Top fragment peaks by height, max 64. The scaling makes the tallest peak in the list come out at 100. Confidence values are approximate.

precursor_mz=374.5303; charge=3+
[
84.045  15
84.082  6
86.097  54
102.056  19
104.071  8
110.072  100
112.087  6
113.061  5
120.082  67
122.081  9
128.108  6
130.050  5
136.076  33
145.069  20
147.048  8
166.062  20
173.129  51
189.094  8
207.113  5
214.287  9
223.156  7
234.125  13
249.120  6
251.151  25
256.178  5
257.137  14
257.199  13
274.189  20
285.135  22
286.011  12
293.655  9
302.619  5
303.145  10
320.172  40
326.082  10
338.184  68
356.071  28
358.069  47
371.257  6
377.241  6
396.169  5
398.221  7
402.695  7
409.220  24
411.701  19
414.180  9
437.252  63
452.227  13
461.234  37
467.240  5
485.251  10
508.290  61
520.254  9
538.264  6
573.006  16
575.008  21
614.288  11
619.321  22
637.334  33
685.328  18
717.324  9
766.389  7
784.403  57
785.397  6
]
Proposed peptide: SIHFEAYRV (99%)
Theoretical neutral mass: 1120.5665 Da
Precursor error: +2.2 ppm
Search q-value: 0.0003
Protein: Septin-9 (SEPTIN9, Q9UHD8)
Position in protein: 554-562
Organism: Homo sapiens
Measured neutral mass: 1120.569 Da
Order not fixed by the main ion series: S1-I2, R8-V9
Assignments: 84.045 [imm. E-H2O]; 86.097 [imm. L/I]; 102.056 [imm. E]; 110.072 [imm. H]; 112.087 [imm. R-NH3]; 120.082 [imm. F]; 136.076 [imm. Y]; 173.129 [a2]; 223.156 [internal IH-CO]; 234.125 [b4-H2O^2]; 251.151 [internal IH]; 256.178 [y2-H2O]; 274.189 [y2]; 285.135 [internal HF]; 320.172 [b3-H2O]; 338.184 [b3]; 396.169 [internal HFE-H2O]; 398.221 [internal IHF]; 414.180 [internal HFE]; 437.252 [y3]; 452.227 [y7-H2O^2]; 461.234 [y7^2]; 467.240 [b4-H2O]; 485.251 [b4]; 508.290 [y4]; 520.254 [internal EAYR]; 619.321 [y5-H2O]; 637.334 [y5]; 685.328 [b6]; 766.389 [y6-H2O]; 784.403 [y6]

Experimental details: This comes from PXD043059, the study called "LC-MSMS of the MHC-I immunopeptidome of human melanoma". Sample from Homo sapiens. No enzymatic digestion preceded the measurement of these peptides. Spectrometer: orbitrap.